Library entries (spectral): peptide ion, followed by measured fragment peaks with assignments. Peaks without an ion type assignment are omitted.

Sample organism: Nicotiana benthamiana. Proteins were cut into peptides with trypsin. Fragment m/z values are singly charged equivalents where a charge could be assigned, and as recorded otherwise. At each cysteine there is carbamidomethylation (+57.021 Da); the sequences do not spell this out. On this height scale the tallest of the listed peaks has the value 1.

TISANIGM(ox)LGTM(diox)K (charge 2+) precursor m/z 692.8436
(129.102 0.046) (y(1)-H2O) / (130.086 0.020) (y(1)-NH3) / (131.081 0.026) (SA-CO internal) / (147.113 0.053) (y(1)) / (159.076 0.035) (SA internal) /
(187.144 1.000) (a(2)) / (200.139 0.037) (NI-CO internal) / (201.123 0.032) (IS internal) / (215.139 0.291) (b(2)) / (228.134 0.018) (NI internal) /
(273.119 0.072) (SAN internal) / (284.160 0.046) (b(3)-H2O) / (302.171 0.067) (b(3)) / (310.142 0.022) (y(2)) / (355.197 0.034) (b(4)-H2O) /
(386.200 0.031) (ISAN internal) / (411.190 0.024) (y(3)) / (468.212 0.065) (y(4)) / (469.239 0.024) (b(5)-H2O) / (470.222 0.028) (b(5)-NH3) /
(487.252 0.044) (b(5)) / (581.296 0.055) (y(5)) / (582.326 0.017) (b(6)-H2O) / (600.333 0.037) (b(6)) / (664.331 0.021) (y(6)-CH4SO) /
(683.838 0.018) (precursor-H2O^2) / (721.354 0.170) (y(7)-CH4SO) / (728.329 0.042) (y(6)) / (767.342 0.026) (y(7)-H2O) / (785.352 0.487) (y(7)) /
(834.439 0.037) (y(8)-CH4SO) / (898.439 0.125) (y(8)) / (948.482 0.069) (y(9)-CH4SO) / (1012.479 0.186) (y(9)) / (1019.520 0.045) (y(10)-CH4SO) /
(1083.515 0.086) (y(10)) / (1106.549 0.244) (y(11)-CH4SO) / (1152.540 0.023) (y(11)-H2O) / (1153.525 0.049) (y(11)-NH3) / (1170.548 0.600) (y(11))
Confidence in the match: 0.90